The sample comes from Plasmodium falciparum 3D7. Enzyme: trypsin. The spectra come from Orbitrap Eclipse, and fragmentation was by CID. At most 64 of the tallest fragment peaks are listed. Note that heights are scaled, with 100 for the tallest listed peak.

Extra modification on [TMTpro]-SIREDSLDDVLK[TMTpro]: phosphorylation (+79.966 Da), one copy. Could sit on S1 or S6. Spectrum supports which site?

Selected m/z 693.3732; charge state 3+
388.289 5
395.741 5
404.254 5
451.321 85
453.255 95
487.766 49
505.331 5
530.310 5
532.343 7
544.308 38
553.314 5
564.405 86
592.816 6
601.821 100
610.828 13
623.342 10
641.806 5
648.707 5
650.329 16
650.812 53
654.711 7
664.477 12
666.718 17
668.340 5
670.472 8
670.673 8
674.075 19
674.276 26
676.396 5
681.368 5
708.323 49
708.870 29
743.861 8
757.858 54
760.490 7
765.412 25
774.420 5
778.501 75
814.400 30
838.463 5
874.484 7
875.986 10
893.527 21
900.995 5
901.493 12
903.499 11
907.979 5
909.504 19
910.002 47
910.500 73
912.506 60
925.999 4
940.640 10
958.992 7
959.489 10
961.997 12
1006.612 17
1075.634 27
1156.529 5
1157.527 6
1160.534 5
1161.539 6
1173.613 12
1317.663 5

Result: site S6, [TMTpro]-SIREDS[Phospho]LDDVLK[TMTpro]. Evidence: b4(2+) at 395.741, b5(2+) at 453.255 and y7 at 1173.613. Fits S6. Does not fit S1.

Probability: 99%
Assignments:
m/z 451.321: y1
m/z 564.405: y2
m/z 778.501: y4
m/z 893.527: y5
m/z 1006.612: y6
m/z 1173.613: y7
m/z 505.331: b2
m/z 395.741: b4(2+)
m/z 453.255: b5(2+)
m/z 650.812: b8(2+)
m/z 708.323: b9(2+)
m/z 757.858: b10(2+)
m/z 814.400: b11(2+)
m/z 760.490: y4-18
m/z 1075.634: y7-98
m/z 487.766: b6-98(2+)
m/z 544.308: b7-98(2+)
m/z 601.821: b8-98(2+)
m/z 641.806: b8-18(2+)
m/z 1317.663: b9-98
m/z 708.870: b10-98(2+)
m/z 765.412: b11-98(2+)